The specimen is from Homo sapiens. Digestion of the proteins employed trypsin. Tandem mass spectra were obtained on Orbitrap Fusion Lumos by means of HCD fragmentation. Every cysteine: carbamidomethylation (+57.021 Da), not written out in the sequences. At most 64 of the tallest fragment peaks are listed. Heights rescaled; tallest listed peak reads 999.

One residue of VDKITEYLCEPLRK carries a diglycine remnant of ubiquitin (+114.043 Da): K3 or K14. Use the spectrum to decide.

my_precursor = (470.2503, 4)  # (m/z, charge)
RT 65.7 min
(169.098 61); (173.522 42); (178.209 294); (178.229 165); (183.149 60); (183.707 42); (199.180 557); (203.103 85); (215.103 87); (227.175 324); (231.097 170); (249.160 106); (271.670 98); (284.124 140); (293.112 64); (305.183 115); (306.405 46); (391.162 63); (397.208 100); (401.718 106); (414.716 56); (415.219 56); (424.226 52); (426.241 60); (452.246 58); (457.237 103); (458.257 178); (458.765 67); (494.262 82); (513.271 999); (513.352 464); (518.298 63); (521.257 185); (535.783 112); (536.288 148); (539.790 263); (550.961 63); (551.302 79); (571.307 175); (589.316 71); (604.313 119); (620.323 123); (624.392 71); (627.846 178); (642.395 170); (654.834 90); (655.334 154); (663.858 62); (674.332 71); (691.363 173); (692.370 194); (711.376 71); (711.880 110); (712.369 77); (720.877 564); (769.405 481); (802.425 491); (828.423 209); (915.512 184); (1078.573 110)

So it is K3: VDK[GG]ITEYLCEPLRK. Ion(s) y4 at 513.352, y8++ at 539.790 and y6 at 802.425: match for K3, no match for K14.

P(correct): 0.99
Peak annotations: 513.352 -> y4; 642.395 -> y5; 802.425 -> y6; 401.718 -> y6++; 915.512 -> y7; 458.257 -> y7++; 1078.573 -> y8; 539.790 -> y8++; 604.313 -> y9++; 654.834 -> y10++; 711.376 -> y11++; 215.103 -> b2; 457.237 -> b3; 624.392 -> y5-H2O; 711.880 -> y11++ iso1